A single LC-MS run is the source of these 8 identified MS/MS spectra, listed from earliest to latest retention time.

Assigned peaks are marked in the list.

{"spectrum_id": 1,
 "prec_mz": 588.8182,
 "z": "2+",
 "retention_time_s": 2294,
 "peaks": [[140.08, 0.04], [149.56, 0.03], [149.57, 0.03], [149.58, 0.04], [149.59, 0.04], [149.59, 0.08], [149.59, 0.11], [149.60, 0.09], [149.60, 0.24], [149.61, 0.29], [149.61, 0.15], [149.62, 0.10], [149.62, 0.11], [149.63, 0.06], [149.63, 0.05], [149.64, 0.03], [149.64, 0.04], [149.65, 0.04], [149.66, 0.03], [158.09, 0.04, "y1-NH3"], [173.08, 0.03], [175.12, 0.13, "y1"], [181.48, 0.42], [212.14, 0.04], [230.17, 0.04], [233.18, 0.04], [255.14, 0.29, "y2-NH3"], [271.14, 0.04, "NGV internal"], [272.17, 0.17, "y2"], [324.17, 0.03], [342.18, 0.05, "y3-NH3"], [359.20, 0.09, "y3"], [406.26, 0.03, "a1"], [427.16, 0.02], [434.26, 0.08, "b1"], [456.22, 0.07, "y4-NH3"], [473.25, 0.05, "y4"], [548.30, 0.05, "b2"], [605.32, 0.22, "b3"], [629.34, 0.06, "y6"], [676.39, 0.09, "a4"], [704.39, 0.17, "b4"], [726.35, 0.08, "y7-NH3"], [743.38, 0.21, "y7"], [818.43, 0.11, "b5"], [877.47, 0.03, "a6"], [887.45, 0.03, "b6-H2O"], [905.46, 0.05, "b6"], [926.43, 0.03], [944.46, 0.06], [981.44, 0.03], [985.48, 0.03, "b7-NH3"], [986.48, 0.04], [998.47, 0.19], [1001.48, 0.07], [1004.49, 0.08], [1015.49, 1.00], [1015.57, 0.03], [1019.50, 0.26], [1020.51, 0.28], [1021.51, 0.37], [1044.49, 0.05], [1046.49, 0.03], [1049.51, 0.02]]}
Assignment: [TMTpro]-ENGVNSPR (0.99)

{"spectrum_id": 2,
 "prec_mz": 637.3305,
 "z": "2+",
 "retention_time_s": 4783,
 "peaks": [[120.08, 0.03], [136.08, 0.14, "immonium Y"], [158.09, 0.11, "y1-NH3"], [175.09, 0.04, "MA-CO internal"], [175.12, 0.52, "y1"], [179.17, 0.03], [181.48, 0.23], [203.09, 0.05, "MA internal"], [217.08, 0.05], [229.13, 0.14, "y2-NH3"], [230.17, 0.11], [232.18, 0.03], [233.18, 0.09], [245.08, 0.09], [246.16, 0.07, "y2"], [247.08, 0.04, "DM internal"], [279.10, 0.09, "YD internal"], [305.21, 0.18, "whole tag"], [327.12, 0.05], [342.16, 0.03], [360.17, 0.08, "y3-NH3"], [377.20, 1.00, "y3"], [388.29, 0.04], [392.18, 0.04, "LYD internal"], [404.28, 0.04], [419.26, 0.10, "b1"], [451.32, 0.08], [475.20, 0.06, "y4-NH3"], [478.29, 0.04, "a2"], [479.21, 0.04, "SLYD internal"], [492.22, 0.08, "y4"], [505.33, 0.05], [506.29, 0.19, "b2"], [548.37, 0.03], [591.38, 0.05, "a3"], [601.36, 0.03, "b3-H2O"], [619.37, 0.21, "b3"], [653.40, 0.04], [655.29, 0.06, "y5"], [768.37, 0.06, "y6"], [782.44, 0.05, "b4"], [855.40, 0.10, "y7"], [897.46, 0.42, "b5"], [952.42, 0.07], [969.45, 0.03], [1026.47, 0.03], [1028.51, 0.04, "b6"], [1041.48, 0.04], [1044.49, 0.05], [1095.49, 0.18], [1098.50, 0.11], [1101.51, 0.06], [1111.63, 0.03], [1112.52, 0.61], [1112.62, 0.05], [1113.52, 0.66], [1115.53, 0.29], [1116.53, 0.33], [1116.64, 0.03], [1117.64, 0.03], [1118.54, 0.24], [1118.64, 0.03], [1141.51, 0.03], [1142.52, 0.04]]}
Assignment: [TMTpro]-NSLYDMAR (0.99)

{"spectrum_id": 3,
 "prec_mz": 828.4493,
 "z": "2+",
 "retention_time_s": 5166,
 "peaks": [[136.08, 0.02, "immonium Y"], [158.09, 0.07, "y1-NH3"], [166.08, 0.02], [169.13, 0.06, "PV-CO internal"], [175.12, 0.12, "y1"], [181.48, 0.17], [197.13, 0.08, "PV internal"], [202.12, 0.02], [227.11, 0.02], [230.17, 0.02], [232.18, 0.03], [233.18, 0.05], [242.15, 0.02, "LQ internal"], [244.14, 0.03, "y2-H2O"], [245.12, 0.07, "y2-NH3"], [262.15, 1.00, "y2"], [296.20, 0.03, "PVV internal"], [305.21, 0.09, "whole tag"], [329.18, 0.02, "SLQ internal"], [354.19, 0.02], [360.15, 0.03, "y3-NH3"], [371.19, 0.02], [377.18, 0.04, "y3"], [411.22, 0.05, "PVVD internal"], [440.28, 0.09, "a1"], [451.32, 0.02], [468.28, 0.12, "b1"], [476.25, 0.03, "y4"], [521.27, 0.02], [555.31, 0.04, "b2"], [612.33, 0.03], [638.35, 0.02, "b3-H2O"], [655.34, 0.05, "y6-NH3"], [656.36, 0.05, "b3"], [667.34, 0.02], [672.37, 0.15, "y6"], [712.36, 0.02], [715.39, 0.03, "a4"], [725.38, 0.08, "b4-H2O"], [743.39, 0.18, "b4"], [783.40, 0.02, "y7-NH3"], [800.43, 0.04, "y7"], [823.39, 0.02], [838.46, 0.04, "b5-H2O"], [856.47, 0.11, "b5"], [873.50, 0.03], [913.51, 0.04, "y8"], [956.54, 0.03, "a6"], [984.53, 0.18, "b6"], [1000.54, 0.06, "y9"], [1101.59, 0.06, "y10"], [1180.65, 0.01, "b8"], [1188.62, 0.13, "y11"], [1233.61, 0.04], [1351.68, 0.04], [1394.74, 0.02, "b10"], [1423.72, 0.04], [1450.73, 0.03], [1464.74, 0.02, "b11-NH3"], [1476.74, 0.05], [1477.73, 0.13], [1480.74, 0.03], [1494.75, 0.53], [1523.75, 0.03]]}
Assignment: [TMTpro]-YSTSLQPVVDSR (0.99)

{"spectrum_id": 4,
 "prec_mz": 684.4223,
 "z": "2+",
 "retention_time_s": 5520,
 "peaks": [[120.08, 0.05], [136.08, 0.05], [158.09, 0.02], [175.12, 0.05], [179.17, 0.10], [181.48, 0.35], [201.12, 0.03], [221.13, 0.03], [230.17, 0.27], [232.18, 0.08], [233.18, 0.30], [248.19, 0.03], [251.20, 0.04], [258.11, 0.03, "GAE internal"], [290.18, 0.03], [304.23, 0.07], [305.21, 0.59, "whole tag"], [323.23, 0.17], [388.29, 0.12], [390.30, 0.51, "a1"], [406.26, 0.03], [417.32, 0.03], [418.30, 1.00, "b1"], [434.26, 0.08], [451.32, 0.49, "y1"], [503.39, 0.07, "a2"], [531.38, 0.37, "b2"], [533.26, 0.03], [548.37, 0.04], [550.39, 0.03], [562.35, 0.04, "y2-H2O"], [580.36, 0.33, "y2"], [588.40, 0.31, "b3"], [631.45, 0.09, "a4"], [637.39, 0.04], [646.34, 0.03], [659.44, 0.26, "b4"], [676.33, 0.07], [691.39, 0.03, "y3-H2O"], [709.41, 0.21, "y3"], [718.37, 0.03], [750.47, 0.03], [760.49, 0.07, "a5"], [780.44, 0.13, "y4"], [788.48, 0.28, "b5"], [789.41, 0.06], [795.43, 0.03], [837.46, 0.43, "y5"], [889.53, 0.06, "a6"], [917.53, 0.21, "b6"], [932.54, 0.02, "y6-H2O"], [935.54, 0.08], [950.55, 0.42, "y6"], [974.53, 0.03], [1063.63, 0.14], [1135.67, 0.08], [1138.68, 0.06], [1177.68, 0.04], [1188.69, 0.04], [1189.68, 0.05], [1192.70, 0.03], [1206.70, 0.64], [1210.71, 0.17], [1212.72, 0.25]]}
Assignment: [TMTpro]-LIGAEEK[TMTpro] (0.90); or [TMTpro]-LLGAEEK[TMTpro] (0.05)

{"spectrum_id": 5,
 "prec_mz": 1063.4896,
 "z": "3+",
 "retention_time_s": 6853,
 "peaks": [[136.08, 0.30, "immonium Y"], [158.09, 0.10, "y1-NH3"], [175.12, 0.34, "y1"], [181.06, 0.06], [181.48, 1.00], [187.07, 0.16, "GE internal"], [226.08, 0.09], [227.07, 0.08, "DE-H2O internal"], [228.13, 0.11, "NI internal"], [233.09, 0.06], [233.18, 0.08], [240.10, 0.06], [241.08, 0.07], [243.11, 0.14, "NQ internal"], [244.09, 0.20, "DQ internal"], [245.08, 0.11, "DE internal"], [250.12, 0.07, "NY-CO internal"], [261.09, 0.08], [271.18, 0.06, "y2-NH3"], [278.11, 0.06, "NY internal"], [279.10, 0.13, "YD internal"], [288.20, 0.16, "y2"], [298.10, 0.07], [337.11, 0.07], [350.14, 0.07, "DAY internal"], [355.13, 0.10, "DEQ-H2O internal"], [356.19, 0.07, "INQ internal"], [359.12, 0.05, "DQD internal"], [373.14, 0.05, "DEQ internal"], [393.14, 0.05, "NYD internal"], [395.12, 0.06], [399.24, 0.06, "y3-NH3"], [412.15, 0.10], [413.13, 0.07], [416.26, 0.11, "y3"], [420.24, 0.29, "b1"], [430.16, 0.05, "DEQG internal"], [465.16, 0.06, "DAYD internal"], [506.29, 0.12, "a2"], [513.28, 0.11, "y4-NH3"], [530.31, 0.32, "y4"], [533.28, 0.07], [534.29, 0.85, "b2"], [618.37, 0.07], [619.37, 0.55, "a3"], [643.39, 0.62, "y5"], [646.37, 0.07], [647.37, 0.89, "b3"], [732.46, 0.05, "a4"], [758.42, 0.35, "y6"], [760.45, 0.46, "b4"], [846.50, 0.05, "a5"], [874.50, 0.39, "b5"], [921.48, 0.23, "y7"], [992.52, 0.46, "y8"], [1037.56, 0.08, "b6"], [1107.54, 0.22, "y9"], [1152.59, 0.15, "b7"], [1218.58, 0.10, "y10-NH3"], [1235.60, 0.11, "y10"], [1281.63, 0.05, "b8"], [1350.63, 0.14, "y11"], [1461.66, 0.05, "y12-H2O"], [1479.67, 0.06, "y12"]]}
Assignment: [TMTpro]-DNILNYDEQGGGEEDQDAYDINQLR (0.99)

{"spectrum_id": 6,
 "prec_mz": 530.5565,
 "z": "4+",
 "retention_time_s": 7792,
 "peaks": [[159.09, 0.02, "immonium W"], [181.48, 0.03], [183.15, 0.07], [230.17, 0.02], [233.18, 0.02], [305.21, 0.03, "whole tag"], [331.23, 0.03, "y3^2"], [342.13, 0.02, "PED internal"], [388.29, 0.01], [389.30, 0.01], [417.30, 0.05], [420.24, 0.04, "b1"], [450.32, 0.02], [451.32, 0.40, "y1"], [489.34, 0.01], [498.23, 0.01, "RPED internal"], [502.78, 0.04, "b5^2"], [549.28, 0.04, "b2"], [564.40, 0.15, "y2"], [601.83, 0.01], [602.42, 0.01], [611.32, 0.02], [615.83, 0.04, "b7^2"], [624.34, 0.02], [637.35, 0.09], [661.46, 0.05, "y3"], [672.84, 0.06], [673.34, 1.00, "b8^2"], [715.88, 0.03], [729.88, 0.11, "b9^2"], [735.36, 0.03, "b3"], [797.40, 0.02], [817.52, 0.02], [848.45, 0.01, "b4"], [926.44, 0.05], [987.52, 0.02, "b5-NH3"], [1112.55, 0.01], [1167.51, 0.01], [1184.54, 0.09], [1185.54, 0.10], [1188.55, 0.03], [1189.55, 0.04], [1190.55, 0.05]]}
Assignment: [TMTpro]-DEWLRPEDLPIK[TMTpro] (0.99)

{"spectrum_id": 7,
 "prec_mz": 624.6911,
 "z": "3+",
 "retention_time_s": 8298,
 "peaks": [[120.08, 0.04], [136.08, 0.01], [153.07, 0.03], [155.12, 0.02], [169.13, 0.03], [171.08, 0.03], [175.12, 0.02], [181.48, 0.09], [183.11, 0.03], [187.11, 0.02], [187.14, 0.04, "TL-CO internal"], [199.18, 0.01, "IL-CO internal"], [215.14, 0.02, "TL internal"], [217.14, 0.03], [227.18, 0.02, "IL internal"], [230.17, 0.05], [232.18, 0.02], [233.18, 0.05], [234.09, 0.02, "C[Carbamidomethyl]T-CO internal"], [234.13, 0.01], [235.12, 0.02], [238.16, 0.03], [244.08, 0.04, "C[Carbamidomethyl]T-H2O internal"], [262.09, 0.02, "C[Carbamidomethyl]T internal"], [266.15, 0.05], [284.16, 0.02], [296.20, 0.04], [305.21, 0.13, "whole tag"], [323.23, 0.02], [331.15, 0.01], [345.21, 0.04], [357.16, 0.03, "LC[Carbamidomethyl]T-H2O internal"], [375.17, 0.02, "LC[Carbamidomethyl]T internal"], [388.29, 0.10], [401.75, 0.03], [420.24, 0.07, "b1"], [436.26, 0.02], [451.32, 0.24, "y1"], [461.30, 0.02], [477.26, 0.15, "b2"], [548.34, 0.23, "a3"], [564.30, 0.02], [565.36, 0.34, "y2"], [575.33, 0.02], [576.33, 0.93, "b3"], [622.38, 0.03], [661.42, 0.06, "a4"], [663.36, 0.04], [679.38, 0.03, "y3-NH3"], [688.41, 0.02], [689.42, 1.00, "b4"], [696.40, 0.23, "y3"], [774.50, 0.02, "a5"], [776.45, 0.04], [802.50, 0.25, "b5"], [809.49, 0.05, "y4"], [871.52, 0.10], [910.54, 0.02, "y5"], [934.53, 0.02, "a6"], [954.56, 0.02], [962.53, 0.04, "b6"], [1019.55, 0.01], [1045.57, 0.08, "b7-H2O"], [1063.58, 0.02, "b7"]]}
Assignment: [TMTpro]-DGVILC[Carbamidomethyl]TLMNK[TMTpro] (0.99)

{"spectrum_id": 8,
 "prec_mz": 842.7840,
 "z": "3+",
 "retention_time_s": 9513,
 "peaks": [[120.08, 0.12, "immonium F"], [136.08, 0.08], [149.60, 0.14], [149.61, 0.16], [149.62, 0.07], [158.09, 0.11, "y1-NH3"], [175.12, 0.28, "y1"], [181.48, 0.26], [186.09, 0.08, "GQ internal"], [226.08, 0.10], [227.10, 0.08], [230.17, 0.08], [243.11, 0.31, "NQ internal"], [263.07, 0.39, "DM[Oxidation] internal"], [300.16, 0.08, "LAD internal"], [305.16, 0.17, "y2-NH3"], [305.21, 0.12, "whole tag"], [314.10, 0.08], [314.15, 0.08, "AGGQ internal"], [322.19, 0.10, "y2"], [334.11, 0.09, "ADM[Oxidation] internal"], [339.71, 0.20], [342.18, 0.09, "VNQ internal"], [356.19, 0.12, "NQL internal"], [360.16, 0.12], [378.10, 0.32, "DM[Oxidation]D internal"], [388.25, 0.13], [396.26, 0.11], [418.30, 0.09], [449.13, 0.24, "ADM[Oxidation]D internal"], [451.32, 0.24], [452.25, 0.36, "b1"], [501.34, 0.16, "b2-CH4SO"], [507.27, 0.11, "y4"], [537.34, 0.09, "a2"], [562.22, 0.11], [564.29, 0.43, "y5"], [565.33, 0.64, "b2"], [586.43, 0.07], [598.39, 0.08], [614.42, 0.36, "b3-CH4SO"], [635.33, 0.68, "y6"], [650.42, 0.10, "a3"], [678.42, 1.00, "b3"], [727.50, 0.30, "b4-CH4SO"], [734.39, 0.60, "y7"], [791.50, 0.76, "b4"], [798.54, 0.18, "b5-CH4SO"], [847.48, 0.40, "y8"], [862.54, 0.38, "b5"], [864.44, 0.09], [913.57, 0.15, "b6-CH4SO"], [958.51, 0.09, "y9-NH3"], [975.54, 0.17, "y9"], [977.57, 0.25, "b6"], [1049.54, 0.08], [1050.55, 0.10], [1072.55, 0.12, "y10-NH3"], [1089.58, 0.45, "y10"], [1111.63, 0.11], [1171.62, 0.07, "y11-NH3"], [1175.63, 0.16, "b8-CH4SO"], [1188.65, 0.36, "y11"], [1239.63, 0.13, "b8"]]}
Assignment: [TMTpro]-M[Oxidation]LLLADM[Oxidation]DVVNQLVAGGQFR (0.99)

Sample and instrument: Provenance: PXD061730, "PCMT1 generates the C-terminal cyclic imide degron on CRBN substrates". Organisms in this study: Homo sapiens and Mus musculus. The sample: run type: fraction series; material: hippocampus; tmt channels: wild type and Crbn knockout mice (4 each); fraction: 7. The proteins underwent trypsin digestion. The measurements used Orbitrap Eclipse as the mass spectrometer and HCD for fragmentation.